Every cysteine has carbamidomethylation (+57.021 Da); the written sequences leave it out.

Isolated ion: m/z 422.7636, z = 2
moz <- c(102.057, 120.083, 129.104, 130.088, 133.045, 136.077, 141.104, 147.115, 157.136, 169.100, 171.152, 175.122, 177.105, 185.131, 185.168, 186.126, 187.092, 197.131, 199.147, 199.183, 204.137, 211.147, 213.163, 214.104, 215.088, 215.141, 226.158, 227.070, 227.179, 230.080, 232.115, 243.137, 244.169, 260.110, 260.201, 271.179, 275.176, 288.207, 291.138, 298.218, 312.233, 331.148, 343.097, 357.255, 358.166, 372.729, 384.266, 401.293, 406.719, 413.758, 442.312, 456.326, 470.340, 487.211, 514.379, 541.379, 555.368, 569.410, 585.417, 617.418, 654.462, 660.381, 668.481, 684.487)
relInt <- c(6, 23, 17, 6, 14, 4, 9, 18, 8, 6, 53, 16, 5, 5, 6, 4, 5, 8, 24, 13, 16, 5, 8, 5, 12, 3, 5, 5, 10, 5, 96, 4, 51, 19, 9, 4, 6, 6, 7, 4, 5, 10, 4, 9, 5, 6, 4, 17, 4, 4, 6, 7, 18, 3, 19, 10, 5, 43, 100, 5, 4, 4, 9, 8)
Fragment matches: 175.122 = y1 +R | 288.207 = y2 +L | 401.293 = y3 +L | 514.379 = y4 +I | 585.417 = y5 +A | 684.487 = y6 +V | 260.110 = b2 +CV | 331.148 = b3 +A | 271.179 = y2-NH3 | 384.266 = y3-NH3 | 133.045 = a1 | 232.115 = a2 | 413.758 = p-H2O^2 | 298.218 = internal-AIL
Possible sequences:
* CVAILLR, 99%
PTMs: only the fixed ones
Explained intensity: 38%
Backbone bonds with an ion: 6 of 6
Protein: DNA polymerase I (polA, A0A1D2LXK9)
Species: Brochothrix thermosphacta
Measured neutral mass: 843.513 Da

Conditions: Recorded for this sample: material: bacterial cells; medium: meat simulation medium; time: exponential growth phase. Digestion was done with trypsin. Run on Q Exactive HF-X, fragmented with HCD.